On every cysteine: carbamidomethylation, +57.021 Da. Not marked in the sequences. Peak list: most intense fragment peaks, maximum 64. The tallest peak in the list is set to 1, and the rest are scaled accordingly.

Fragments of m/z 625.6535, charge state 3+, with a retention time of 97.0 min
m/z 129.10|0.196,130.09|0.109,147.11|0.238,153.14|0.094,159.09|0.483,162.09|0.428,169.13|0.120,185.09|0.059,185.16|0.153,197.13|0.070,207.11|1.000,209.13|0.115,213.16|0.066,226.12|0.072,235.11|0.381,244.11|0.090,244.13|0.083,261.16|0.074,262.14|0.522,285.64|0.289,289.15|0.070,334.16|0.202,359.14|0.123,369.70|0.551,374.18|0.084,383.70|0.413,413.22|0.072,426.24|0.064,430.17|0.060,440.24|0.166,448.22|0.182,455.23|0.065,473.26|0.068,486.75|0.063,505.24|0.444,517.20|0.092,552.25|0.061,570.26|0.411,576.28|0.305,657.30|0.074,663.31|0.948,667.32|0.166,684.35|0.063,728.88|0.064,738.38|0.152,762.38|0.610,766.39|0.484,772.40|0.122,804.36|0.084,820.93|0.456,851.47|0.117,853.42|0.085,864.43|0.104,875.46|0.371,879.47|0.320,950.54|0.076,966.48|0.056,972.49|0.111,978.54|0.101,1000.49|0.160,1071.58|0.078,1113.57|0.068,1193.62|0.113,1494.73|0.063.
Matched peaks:
147.11  y1+ +K
262.14  y2+ +D
448.22  y3+ +W
505.24  y4+ +G
576.28  y5+ +A
663.31  y6+ +S
762.38  y7+ +V
875.46  y8+ +I
1071.58  y10+ +PV
728.88  y13++ +NRD
772.40  y14++ +S
820.93  y15++ +P
864.43  y16++ +S
235.11  b2+ +FS
804.36  b7+
1000.49  b9+ +PV
1113.57  b10+ +I
129.10  y1-H2O+
130.09  y1-NH3+
244.13  y2-H2O+
207.11  a2+
972.49  a9+
169.13  internal PV-CO
185.09  internal SP
185.16  internal VI-CO
197.13  internal PV
213.16  internal VI
244.11  internal GW
359.14  internal GWD
430.17  internal AGWD
455.23  internal PSNR
570.26  internal PSNRD
667.32  internal PSNRDP
159.09  immonium W
Best candidate: FSPSNRDPVIVSAGWDK
Confidence: confident, 99%
Lower-ranked matches: none
Chemical formula: C84H127N23O26
Cleavages seen: 13 of 16
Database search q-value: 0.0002
Protein match: Small ribosomal subunit protein RACK1 (rack-1, Q21215)
Species: Caenorhabditis elegans
Precursor neutral mass: 1873.939 Da
Residues the ladder does not order: N5-D7, P8-V9

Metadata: The study's record names Caenorhabditis elegans and Homo sapiens. Digestion was done with trypsin. The instrument in this experiment was Q Exactive HF; ions were fragmented by HCD.